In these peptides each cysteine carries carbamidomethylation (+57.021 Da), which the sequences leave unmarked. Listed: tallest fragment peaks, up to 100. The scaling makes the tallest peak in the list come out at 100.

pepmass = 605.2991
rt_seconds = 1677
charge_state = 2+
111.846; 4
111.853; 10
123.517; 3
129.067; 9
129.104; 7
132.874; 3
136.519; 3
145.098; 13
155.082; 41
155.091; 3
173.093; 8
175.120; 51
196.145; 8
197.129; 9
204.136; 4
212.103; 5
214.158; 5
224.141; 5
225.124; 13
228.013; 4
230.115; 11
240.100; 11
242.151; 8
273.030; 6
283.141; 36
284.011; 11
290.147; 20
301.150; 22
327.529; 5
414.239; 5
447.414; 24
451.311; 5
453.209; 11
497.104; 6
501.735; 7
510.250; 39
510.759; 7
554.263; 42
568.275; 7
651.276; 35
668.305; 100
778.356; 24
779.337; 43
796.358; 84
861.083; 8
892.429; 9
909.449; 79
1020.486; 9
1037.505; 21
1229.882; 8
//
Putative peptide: ATQLQNTYDR [99%]
PTMs: none; Formula: C50H80N16O19; Calculated mass: 1208.5786 Da; Error: +4.2 ppm; Protein match: Signal transducer and activator of transcription 5B (STAT5B, P51692); Location: 91-100; Precursor neutral mass: 1208.584 Da
Peak identities: y1 at 175.120; y2 at 290.147; y3 at 453.209; y4 at 554.263; y5 at 668.305; y6 at 796.358; y7 at 909.449; y8 at 1037.505; b2 at 173.093; b3 at 301.150; b4 at 414.239; y5-NH3 at 651.276; y6-H2O at 778.356; y6-NH3 at 779.337; y7-NH3 at 892.429; y8-NH3 at 1020.486; y8-H2O++ at 510.250; b2-H2O at 155.082; b3-H2O at 283.141; a2 at 145.098; TQ-H2O internal at 212.103; QL-CO internal at 214.158; TQ internal at 230.115; QL internal at 242.151

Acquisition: Origin (species): Homo sapiens. Acquired with HCD fragmentation.